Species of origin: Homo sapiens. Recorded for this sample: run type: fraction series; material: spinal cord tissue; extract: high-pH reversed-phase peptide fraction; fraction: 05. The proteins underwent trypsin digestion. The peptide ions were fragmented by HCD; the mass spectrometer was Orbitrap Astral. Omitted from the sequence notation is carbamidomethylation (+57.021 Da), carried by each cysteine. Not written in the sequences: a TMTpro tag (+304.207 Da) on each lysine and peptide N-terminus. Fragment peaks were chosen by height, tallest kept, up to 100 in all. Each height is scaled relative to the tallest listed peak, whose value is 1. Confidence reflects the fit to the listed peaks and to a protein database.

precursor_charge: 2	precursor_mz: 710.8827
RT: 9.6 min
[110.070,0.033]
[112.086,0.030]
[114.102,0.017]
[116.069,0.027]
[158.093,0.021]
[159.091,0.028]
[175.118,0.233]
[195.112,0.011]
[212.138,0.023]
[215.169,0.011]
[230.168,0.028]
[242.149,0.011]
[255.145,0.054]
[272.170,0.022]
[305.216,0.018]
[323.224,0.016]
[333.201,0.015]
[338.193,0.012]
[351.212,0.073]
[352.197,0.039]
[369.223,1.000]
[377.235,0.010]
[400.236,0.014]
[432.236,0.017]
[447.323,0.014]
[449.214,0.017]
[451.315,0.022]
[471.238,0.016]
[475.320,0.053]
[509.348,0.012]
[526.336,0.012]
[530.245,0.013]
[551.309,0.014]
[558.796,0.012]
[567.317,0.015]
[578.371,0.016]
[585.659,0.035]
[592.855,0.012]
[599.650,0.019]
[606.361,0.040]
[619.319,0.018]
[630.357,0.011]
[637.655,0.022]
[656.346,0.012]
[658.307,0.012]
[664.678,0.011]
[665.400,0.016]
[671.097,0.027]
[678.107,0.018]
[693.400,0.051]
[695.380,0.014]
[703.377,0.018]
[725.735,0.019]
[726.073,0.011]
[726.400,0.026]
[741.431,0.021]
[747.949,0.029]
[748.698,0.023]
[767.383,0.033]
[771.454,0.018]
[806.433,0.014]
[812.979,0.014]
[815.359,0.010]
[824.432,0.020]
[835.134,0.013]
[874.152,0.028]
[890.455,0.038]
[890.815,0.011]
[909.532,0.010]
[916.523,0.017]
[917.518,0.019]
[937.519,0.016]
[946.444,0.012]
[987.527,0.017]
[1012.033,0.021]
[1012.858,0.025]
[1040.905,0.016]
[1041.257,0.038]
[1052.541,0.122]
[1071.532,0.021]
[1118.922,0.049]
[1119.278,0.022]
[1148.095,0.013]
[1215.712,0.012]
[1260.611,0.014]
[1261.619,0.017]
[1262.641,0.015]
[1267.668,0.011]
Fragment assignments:
- 175.118: y1
- 272.170: y2
- 369.223: y3
- 946.444: y8
- 475.320: b2
- 606.361: b3
- 693.400: b4
- 824.432: b5
- 937.519: b6
- 1052.541: b7
- 158.093: y1-NH3
- 255.145: y2-NH3
- 351.212: y3-H2O
- 352.197: y3-NH3
- 447.323: a2
- 578.371: a3
- 665.400: a4
- 195.112: int PP
- 112.086: Imm-R-NH3
- 305.216: whole tag
Top hit: GLMSMIDPPR
Assignment confidence: near certain, 99%
Calculated mass: 1419.7539 Da
Explained intensity: 59%
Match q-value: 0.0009
Observed mass: 1419.751 Da